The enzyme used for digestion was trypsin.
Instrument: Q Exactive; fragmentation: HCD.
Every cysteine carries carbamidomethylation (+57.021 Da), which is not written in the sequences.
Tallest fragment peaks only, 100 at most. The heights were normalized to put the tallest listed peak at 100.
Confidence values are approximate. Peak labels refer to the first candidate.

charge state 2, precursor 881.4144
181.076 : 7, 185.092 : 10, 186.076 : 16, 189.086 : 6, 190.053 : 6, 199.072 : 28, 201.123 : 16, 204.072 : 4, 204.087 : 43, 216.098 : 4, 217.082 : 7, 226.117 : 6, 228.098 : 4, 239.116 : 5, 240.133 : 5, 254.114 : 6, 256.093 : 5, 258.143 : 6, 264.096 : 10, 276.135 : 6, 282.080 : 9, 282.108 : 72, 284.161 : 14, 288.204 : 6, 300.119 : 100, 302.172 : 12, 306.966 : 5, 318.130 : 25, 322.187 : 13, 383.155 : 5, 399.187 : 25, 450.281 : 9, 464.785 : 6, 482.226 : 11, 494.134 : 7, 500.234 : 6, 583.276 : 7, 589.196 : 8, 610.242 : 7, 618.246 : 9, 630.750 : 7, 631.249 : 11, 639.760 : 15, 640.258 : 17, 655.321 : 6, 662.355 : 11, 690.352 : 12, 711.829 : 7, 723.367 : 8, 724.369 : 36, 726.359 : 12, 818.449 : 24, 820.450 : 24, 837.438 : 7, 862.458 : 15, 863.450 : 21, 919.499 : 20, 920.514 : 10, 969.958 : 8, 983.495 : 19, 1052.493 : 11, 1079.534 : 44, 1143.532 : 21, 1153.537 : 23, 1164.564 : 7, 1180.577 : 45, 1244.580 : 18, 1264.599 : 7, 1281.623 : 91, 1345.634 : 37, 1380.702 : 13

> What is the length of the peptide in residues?
Peptide length = 15 residues.

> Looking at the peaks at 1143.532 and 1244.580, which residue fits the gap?
For a gap of 101.048, the match is threonine (T), with residue mass 101.048.

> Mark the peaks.
y3 +FRK	450.281
y5 +EM(ox)	726.359
y8 +TGV	983.495
y9 +C	1143.532
y10 +T	1244.580
y11 +T	1345.634
b2 +DT	217.082
b3 +T	318.130
y7-CH4SO	818.449
y8-CH4SO	919.499
y9-CH4SO	1079.534
y10-CH4SO	1180.577
y11-CH4SO	1281.623
y12-CH4SO	1380.702
b2-H2O	199.072
b3-H2O	300.119
b4-H2O	399.187
b5-H2O	500.234
a2	189.086
internal TGV-H2O	240.133
internal TGV	258.143
internal TTV-H2O	284.161
internal TTV	302.172

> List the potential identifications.
DTTVTTCTGVEM(ox)FRK
ID confidence: 0.99

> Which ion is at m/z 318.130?
Ion b3 is the peak at m/z 318.130: the first 3 residues (DTT), charge 1+.

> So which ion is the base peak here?
The signal at m/z 300.119 corresponds to b3-H2O, namely the first 3 residues (DTT), charge 1+ after loss of water.